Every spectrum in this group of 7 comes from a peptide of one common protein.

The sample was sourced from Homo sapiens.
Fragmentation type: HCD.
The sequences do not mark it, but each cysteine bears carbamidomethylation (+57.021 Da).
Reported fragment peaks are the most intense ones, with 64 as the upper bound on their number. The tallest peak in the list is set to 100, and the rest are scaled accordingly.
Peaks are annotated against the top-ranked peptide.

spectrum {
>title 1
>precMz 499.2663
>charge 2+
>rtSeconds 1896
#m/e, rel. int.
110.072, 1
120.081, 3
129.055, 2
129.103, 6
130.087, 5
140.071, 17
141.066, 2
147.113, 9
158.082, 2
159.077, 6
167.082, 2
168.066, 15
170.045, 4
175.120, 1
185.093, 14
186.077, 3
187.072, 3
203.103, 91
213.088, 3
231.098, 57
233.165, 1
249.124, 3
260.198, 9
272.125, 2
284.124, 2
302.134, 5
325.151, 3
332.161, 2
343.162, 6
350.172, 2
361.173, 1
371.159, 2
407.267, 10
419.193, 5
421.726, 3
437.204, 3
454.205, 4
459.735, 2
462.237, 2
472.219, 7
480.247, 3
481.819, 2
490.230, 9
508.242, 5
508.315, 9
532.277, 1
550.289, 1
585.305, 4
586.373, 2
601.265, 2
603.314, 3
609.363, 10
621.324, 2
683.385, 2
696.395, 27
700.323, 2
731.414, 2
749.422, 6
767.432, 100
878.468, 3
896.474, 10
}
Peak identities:
ion	m/z
y1+	147.113
y2+	260.198
y3+	407.267
y4+	508.315
y5+	609.363
y6+	696.395
y7+	767.432
y8+	896.474
b2+	231.098
b3+	302.134
y1-H2O+	129.103
y1-NH3+	130.087
y7-H2O+	749.422
y8-H2O+	878.468
b2-H2O+	213.088
b3-H2O+	284.124
b4-H2O+	371.159
a2+	203.103
AS-H2O internal	141.066
AS internal	159.077
TF internal	249.124
TTF-H2O internal	332.161
TTF internal	350.172
ASTT internal	361.173
STTF internal	437.204
immonium F	120.081
Candidate: TEASTTFIK (prob. 0.99)

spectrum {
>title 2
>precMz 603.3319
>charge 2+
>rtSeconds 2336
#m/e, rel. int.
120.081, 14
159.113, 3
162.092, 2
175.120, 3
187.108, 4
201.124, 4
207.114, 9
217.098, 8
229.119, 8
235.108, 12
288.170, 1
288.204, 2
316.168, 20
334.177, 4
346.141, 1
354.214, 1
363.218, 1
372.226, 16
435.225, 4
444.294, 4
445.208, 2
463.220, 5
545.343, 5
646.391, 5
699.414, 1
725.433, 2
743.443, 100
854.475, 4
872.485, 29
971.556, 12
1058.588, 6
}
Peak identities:
ion	m/z
y1+	175.120
y2+	288.204
y4+	444.294
y5+	545.343
y6+	646.391
y7+	743.443
y7++	372.226
y8+	872.485
y9+	971.556
y10+	1058.588
b2+	235.108
b3+	334.177
b4+	463.220
y7-H2O+	725.433
y7-H2O++	363.218
y8-H2O+	854.475
b2-H2O+	217.098
b3-H2O+	316.168
b4-H2O+	445.208
a2+	207.114
a4+	435.225
SV-CO internal	159.113
SV internal	187.108
VE-CO internal	201.124
VE internal	229.119
immonium F	120.081
Candidate: FSVEPTTGVIR (prob. 0.99)

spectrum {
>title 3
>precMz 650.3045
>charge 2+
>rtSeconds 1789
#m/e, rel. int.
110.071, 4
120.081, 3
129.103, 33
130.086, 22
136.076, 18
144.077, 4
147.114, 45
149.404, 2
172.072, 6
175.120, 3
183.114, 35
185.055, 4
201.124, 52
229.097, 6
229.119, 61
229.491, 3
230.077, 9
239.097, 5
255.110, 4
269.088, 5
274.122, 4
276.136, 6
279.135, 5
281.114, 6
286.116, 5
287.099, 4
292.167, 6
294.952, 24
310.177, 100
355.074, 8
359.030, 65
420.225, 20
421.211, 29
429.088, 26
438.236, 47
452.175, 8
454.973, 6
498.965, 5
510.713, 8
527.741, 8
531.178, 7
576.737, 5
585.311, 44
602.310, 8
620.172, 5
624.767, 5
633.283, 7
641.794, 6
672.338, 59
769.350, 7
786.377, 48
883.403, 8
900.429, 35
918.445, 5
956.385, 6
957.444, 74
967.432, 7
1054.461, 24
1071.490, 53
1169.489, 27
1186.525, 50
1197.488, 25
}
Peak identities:
ion	m/z
y1+	147.114
y2+	310.177
y3+	438.236
y4+	585.311
y5+	672.338
y6+	786.377
y7+	900.429
y8+	957.444
y9+	1071.490
y10+	1186.525
b2+	229.119
y1-H2O+	129.103
y1-NH3+	130.086
y2-H2O+	292.167
y3-H2O+	420.225
y3-NH3+	421.211
y6-NH3+	769.350
y7-NH3+	883.403
y9-NH3+	1054.461
y10-NH3+	1169.489
a2+	201.124
parent-NH3++	641.794
NG-CO internal	144.077
NG internal	172.072
DN internal	230.077
FQ internal	276.136
NGN internal	286.116
DNG internal	287.099
immonium F	120.081
immonium Y	136.076
Candidate: LDNGNNSFQYK (prob. 0.99)

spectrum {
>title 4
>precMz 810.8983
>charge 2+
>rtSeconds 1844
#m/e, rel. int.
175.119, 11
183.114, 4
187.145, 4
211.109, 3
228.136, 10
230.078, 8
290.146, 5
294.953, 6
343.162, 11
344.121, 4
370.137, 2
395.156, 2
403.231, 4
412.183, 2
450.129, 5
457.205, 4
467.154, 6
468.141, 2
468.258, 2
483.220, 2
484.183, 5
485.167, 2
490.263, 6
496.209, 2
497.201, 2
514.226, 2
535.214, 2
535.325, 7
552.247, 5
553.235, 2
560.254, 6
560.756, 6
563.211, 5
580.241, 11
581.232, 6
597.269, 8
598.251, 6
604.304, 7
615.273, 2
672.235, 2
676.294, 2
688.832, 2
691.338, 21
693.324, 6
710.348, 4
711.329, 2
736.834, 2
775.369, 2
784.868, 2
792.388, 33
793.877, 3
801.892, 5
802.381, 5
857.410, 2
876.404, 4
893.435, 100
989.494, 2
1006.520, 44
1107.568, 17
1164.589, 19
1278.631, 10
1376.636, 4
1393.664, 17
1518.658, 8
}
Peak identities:
ion	m/z
y1+	175.119
y2+	290.146
y3+	403.231
y4+	490.263
y5+	604.304
y6+	691.338
y7+	792.388
y8+	893.435
y9+	1006.520
y10+	1107.568
y11+	1164.589
y12+	1278.631
y13+	1393.664
b2+	228.136
b3+	343.162
b4+	457.205
b5+	514.226
b6+	615.273
y8-NH3+	876.404
y9-NH3+	989.494
y13-NH3+	1376.636
b2-NH3+	211.109
b5-NH3+	497.201
b6-H2O+	597.269
b6-NH3+	598.251
b7-H2O+	710.348
b7-NH3+	711.329
parent-H2O++	801.892
parent-NH3++	802.381
ND internal	230.078
NDN internal	344.121
Candidate: INDNGTITTSNSLDR (prob. 0.99)

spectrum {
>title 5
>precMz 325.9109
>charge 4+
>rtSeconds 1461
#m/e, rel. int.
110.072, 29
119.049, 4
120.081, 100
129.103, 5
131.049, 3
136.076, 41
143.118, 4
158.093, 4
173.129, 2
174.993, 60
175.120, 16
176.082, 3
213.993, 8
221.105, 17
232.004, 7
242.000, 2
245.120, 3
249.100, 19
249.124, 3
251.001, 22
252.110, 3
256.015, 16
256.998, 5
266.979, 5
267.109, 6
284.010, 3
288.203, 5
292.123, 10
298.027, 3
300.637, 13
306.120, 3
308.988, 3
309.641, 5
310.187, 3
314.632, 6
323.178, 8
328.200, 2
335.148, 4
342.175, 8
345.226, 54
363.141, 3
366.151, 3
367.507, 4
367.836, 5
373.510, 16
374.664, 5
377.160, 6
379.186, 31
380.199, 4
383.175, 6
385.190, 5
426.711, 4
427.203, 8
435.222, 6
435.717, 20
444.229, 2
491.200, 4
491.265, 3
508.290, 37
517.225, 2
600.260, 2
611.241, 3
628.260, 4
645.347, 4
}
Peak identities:
ion	m/z
y1+	175.120
y2+	288.203
y3+	345.226
y4+	508.290
y5+	645.347
y5++	323.178
y6++	380.199
y7++	444.229
y8+++	342.175
y9+++	385.190
y1-NH3+	158.093
y3-NH3+	328.200
y4-NH3+	491.265
y7-NH3++	435.717
a2+	249.124
EH-H2O internal	249.100
NH internal	252.110
EH internal	267.109
HQNH internal	517.225
immonium H	110.072
immonium F	120.081
immonium Y	136.076
Candidate: FEHQNHYGIR (prob. 0.99)

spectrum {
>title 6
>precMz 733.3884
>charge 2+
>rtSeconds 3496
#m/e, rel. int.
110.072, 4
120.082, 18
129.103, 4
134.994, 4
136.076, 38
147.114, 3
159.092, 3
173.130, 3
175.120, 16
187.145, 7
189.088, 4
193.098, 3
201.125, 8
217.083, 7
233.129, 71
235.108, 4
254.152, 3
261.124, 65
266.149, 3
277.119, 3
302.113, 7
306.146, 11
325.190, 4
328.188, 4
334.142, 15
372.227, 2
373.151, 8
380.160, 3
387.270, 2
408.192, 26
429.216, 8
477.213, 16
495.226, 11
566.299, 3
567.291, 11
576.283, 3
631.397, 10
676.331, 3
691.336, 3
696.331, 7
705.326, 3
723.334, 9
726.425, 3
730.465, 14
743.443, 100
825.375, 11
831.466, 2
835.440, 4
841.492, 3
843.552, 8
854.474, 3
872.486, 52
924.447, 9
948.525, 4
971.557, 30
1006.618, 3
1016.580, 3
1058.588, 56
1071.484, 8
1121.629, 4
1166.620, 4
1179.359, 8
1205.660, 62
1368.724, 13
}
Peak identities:
ion	m/z
y1+	175.120
y3+	387.270
y7+	743.443
y7++	372.227
y8+	872.486
y9+	971.557
y10+	1058.588
y11+	1205.660
y12+	1368.724
b2+	261.124
b3+	408.192
b4+	495.226
b6+	723.334
y7-NH3+	726.425
y8-H2O+	854.474
b4-H2O+	477.213
b5-H2O+	576.283
b6-H2O+	705.326
a2+	233.129
FS internal	235.108
immonium F	120.082
immonium Y	136.076
Candidate: PYFSVEPTTGVIR (prob. 0.99)

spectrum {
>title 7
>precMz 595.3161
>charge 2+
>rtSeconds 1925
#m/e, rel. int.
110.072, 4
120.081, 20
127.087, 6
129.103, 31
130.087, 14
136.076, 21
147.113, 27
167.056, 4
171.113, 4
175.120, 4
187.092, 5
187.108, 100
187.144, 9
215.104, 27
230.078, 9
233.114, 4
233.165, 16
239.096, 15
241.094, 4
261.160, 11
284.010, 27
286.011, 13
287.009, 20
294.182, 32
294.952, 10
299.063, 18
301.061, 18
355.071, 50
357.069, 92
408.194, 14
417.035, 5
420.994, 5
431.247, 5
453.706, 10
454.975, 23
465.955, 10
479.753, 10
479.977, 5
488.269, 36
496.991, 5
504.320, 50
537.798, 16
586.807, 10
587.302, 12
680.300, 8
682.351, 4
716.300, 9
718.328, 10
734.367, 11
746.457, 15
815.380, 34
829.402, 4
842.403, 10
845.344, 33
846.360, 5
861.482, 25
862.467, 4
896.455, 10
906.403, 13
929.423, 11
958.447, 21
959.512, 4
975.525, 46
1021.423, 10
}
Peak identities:
ion	m/z
y1+	147.113
y2+	294.182
y4+	504.320
y6+	746.457
y7+	861.482
y7++	431.247
y8+	975.525
y8++	488.269
y9++	537.798
b2+	215.104
b8+	896.455
y1-H2O+	129.103
y1-NH3+	130.087
y8-NH3++	479.753
a2+	187.108
parent-NH3++	586.807
immonium F	120.081
Candidate: DVNDNKPIFK (prob. 0.99)

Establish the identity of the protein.
Cadherin-19 (CDH19, Q9H159).

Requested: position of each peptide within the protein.
LDNGNNSFQYK (70-80), PYFSVEPTTGVIR (195-207), FSVEPTTGVIR (197-207), DVNDNKPIFK (248-257), FEHQNHYGIR (324-333), TEASTTFIK (350-358), INDNGTITTSNSLDR (416-430).

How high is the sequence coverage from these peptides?
Sequence coverage: 68/772 residues, 9%.